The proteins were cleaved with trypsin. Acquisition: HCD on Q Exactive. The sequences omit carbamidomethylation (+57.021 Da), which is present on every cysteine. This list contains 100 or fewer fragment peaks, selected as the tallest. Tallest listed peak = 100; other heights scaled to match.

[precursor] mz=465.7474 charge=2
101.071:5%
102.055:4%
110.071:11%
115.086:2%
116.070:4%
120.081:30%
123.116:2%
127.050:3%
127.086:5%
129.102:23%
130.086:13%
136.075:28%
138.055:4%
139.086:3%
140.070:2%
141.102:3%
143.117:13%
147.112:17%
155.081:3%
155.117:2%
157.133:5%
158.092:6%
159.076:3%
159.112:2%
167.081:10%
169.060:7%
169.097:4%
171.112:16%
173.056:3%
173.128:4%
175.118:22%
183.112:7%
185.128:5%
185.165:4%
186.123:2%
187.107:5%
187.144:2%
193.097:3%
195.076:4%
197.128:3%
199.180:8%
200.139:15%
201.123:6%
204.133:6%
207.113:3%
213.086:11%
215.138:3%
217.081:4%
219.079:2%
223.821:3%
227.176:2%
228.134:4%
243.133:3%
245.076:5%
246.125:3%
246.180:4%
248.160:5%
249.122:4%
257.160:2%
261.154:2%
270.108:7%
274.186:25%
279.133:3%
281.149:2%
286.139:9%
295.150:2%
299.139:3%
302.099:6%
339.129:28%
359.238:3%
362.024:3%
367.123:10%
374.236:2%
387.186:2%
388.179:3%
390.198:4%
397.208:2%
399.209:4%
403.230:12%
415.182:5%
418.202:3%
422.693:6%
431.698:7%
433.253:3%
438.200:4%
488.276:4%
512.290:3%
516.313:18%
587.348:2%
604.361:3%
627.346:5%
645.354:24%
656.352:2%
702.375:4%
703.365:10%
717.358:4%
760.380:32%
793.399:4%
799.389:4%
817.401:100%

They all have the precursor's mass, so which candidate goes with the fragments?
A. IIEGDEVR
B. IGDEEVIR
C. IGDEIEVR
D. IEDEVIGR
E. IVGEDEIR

C
Matches (b and y ions) = 5 for A, 8 for B, 10 for C, 3 for D and 2 for E.

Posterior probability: 0.99
Peaks accounted for:
817.401,y7
760.380,y6
274.186,y2
645.354,y5
175.118,y1
516.313,y4
171.112,b2
143.117,a2
403.230,y3
286.139,b3
302.099,internal GDE
158.092,y1-NH3
627.346,y5-H2O
415.182,b4
799.389,y7-H2O
102.055,imm(E)
387.186,a4
257.160,y2-NH3